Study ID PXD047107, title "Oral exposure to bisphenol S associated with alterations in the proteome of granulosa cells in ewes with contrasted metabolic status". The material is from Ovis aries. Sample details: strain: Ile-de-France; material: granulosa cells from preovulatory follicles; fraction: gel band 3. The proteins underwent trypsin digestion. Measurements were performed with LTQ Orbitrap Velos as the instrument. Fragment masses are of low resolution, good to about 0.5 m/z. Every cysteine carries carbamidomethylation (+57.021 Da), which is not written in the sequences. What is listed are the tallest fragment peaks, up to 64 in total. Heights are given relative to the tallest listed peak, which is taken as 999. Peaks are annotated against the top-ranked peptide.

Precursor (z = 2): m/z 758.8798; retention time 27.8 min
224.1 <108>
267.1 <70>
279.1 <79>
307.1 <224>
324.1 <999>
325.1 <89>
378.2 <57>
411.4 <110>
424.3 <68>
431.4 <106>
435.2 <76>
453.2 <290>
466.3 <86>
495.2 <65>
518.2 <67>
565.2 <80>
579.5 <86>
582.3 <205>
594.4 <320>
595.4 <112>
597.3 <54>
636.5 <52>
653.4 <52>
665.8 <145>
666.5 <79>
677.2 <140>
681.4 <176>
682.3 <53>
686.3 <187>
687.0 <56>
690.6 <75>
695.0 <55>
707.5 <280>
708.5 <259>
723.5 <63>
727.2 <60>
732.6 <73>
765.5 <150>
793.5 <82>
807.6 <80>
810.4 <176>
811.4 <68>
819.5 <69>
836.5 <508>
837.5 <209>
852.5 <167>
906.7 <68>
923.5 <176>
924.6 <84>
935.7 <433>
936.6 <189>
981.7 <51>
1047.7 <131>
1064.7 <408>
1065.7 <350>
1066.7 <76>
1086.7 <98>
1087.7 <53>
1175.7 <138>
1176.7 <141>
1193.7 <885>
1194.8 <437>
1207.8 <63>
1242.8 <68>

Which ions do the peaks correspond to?
y3 +RQK = 431.4, y4 +Y = 594.4, y5 +I = 707.5, y6 +E = 836.5, y7 +V = 935.7, y8 +E = 1064.7, y9 +E = 1193.7, y9^2+ = 597.3, b2 +WH = 324.1, b3 +E = 453.2, b4 +E = 582.3, b5 +V = 681.4, b6 +E = 810.4, b7 +I = 923.5, b8 +Y = 1086.7, b9 +R = 1242.8, y5-NH3 = 690.6, y6-NH3 = 819.5, y8-NH3 = 1047.7, y9-H2O = 1175.7, y9-NH3 = 1176.7, b3-H2O = 435.2, b4-NH3 = 565.2, a5 = 653.4, y4 isotope = 595.4, b5 isotope = 682.3, b6 isotope = 811.4, y6 isotope = 837.5, b7 isotope = 924.6, y7 isotope = 936.6, y8 isotope = 1065.7, b8 isotope = 1087.7, y9 isotope = 1194.8

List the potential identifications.
WHEEVEIYRQK
ID confidence: 0.99

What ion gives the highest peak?
For m/z 324.1, the assignment is b2: the first 2 residues (WH), charge 1+.

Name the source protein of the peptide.
Apolipoprotein A-I (APOA1, P15497, Bos taurus), residues 131 to 141; the same sequence is also encoded elsewhere (other genes: 2).